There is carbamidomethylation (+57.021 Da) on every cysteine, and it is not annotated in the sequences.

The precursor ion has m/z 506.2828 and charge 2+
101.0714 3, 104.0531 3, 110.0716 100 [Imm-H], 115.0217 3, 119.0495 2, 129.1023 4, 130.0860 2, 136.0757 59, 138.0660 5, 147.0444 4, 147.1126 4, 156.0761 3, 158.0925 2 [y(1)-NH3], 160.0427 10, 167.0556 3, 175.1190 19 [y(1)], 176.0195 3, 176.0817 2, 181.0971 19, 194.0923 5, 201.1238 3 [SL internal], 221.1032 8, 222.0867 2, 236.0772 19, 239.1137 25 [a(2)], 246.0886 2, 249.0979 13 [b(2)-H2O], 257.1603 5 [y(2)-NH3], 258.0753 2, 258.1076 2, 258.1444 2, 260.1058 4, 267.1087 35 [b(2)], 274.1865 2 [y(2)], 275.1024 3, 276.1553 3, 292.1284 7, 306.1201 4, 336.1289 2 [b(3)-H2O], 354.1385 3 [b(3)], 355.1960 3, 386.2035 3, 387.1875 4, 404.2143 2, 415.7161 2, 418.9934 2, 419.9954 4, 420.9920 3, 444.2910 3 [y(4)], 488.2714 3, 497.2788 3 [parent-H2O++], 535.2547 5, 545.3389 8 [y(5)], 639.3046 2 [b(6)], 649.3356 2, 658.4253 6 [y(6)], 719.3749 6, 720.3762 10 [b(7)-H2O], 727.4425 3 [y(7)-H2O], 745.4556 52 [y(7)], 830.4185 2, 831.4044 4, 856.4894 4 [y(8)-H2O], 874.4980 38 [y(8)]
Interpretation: HESLTAVVR, 99%
Modified residues: none
Formula: C43H74N14O14
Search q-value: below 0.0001
Residues the ladder does not order: none

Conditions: Sample organism: Chlamydomonas reinhardtii. Experimental condition: strain: 21gr (CC-1690, mt+); genotype: wild type; material: cilia. Proteins were cut into peptides with trypsin. Fragment spectra were generated by HCD and measured on Q Exactive HF.